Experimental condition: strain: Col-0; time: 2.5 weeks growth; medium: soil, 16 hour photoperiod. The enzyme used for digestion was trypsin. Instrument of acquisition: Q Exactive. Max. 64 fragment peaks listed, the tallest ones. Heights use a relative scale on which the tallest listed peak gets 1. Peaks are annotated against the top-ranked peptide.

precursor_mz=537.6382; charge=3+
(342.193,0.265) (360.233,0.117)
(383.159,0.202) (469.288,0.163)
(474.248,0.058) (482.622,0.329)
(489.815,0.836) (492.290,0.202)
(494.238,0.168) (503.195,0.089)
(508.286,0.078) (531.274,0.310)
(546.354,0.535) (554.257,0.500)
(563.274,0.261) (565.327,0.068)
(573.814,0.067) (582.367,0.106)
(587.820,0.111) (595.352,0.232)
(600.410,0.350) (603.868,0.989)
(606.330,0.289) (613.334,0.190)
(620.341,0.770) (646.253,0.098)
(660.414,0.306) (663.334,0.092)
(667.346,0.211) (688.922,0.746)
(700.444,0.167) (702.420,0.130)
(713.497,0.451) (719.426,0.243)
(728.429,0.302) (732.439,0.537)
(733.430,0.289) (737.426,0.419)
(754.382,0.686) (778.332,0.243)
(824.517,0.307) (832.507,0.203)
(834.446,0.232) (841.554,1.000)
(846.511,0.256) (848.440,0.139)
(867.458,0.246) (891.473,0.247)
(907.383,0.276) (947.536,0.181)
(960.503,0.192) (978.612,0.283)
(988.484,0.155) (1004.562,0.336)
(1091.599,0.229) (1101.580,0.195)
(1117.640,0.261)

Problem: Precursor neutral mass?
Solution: Using (m/z − 1.00728) × 3, the mass is 1609.893 Da.

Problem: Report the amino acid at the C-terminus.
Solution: Lysine (K)

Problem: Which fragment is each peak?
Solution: y(7) (841.554) | y(10)++ (603.868) | y(8)++ (489.815) | y(12)++ (688.922) | y(13)++ (732.439) | y(9)++ (546.354) | y(6) (713.497) | y(5) (600.410) | y(11)++ (660.414) | y(8) (978.612) | b(10)++ (563.274) | y(10)-NH3++ (595.352) | b(12)-H2O++ (667.346) | internal DLHQ (494.238)

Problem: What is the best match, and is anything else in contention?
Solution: M[Oxidation]SGLDLHQLNIILK (confidence 99%)

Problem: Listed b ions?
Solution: b10.